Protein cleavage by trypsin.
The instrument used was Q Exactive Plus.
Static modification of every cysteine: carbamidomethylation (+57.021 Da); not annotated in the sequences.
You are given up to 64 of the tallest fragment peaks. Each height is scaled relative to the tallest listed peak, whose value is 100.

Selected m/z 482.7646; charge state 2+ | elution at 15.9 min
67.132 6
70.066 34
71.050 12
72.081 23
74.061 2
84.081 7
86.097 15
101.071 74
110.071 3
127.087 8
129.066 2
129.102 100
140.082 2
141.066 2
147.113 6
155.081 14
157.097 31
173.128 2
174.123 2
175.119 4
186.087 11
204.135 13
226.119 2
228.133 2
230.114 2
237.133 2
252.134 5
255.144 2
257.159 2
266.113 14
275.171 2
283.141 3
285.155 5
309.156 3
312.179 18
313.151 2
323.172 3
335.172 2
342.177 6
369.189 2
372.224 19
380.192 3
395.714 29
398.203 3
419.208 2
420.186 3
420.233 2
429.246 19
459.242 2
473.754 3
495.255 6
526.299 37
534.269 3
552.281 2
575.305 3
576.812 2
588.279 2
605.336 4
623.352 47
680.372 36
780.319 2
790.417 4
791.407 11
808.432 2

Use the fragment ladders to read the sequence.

The precursor ion (m/z 482.7646, charge 2+) has a neutral mass of 963.515 Da.

Start at 19.018 (water plus a proton) and follow the y series from the C-terminus:
y1 147.113: +128.095 = K
y2 204.135: +57.022 = G
y3 275.171: +71.036 = A
y4 372.224: +97.053 = P
y5 429.246: +57.022 = G
y6 526.299: +97.053 = P
y7 623.352: +97.053 = P
y8 680.372: +57.020 = G
y9 808.432: +128.060 = Q
Difference between MH+ and the last y ion: 156.09 = a gap (could be R, or G + V, in either order)

b series, read from the N-terminus, beginning at a proton (1.007):
b(n) 157.097: +156.090 = a gap (could be R, or G + V, in either order)
b(n) 285.155: +128.058 = Q
b(n) 342.177: +57.022 = G

These steps get as far as <156.090>QGPPGPAGK, leaving the gaps open.

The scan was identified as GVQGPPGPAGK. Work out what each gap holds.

156.090 Da is GV, whose residues add up to 156.090.
The whole peptide comes to 963.514 Da, against 963.515 measured.

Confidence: confident
Fragment ions:
- y1+ +K, 147.11
- y2+ +G, 204.14
- y3+ +A, 275.17
- y4+ +P, 372.22
- y5+ +G, 429.25
- y6+ +P, 526.30
- y7+ +P, 623.35
- y7++, 312.18
- y8+ +G, 680.37
- y9+ +Q, 808.43
- b2+ +GV, 157.10
- b3+ +Q, 285.16
- b4+ +G, 342.18
- y9-NH3+, 791.41
- a2+, 129.10
- a3+, 257.16
- p-H2O++, 473.75
- int(GP-CO), 127.09
- int(AG), 129.07
- int(GP), 155.08
- int(QG), 186.09
- int(GPA), 226.12
- int(VQ), 228.13
- int(GPP), 252.13
- int(QGP), 283.14
- int(GPPG), 309.16
- int(PGPA), 323.17
- int(QGPP), 380.19
- imm(P), 70.07
- imm(V), 72.08
- imm(K-NH3), 84.08
- imm(Q), 101.07